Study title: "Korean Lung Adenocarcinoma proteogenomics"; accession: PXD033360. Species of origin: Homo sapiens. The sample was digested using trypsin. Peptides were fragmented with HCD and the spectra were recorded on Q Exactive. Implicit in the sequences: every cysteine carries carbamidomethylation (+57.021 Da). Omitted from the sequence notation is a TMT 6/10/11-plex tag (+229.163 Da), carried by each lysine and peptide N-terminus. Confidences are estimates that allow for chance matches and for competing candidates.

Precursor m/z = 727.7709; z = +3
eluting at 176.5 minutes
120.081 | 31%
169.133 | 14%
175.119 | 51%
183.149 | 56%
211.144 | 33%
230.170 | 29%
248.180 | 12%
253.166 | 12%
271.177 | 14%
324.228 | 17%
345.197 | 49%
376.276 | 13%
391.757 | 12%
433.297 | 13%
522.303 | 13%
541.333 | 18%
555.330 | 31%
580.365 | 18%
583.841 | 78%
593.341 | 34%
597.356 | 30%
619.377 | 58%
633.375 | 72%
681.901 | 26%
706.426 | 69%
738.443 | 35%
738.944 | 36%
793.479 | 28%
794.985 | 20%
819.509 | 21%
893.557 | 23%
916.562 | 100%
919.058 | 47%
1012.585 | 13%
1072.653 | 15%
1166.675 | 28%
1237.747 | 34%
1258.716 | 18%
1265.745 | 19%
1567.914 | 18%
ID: DLRPVLGEGVPILASFLR (confidence 99%)
Mods: only the fixed ones; Elemental formula: C98[13C]4H170N25[15N]O26; Theoretical neutral mass: 2180.2884 Da; Mass error: +1.1 ppm; Share of listed intensity explained: 84%; Cleavages seen: 11 of 17; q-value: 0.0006; Protein: Cullin-associated NEDD8-dissociated protein 1 (CAND1, Q86VP6); Position in protein: 643-660; Observed mass: 2180.291 Da; Specificity: one end was not made by the enzyme; Order not fixed by the main ion series: L2-R3, P4-L6, G7-E8, S15-L17
Matched peaks: 175.119 (y1) | 522.303 (y4) | 593.341 (y5) | 706.426 (y6) | 819.509 (y7) | 916.562 (y8) | 1072.653 (y10) | 1258.716 (y12) | 1567.914 (y15) | 919.058 (y17 2+) | 345.197 (b1) | 555.330 (b8 2+) | 1166.675 (b9) | 583.841 (b9 2+) | 1265.745 (b10) | 633.375 (b10 2+) | 681.901 (b11 2+) | 738.443 (b12 2+) | 794.985 (b13 2+) | 271.177 (y2-NH3) | 597.356 (b3-NH3) | 793.479 (b5-NH3) | 1237.747 (a10) | 183.149 (PI-CO internal) | 211.144 (PI internal) | 324.228 (PIL internal) | 120.081 (Imm-F) | 230.170 (whole tag) | 738.944 (b12 2+ M+1)